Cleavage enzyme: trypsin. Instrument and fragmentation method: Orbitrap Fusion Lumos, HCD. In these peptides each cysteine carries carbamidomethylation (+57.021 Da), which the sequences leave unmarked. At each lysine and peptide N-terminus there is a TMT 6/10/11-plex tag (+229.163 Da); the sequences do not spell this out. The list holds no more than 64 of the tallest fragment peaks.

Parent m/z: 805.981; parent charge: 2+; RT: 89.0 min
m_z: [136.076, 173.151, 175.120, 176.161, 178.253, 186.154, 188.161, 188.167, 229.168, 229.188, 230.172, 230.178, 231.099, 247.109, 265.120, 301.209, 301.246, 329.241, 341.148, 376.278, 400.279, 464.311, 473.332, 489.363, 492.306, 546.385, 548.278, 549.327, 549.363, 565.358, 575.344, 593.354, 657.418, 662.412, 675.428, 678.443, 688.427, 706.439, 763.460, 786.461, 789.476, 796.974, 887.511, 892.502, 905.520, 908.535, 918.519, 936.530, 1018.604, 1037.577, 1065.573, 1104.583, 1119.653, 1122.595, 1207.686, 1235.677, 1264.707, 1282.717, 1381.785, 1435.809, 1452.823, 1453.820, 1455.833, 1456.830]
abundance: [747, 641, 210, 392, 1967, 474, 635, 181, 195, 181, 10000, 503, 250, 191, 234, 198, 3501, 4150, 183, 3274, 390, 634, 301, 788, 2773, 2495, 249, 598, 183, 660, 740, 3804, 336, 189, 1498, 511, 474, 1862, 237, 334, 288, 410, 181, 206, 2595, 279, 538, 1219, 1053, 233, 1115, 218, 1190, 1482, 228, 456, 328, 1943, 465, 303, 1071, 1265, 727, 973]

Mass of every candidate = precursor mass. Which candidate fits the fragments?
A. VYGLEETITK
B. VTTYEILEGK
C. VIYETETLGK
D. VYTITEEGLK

Choice D, VYTITEEGLK. Matched b and y ions: 8 for A, 6 for B, 6 for C and 16 for D.

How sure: 99%
Ion assignments: Y immonium 136.076 | tag ion 230.172 | int(TE) 231.099 | int(YT-18) 247.109 | int(YT) 265.120 | a1 301.246 | b1 329.241 | y1 376.278 | a2 464.311 | y2 489.363 | b2 492.306 | y3 546.385 | a3 565.358 | b3-18 575.344 | b3 593.354 | y4-18 657.418 | y4 675.428 | a4 678.443 | b4-18 688.427 | b4 706.439 | y5-18 786.461 | b5-18 789.476 | parent-18^2 796.974 | y6-18 887.511 | y6 905.520 | a6 908.535 | b6-18 918.519 | b6 936.530 | y7 1018.604 | a7 1037.577 | b7 1065.573 | b8-18 1104.583 | y8 1119.653 | b8 1122.595 | a9 1207.686 | b9 1235.677 | y9-18 1264.707 | y9 1282.717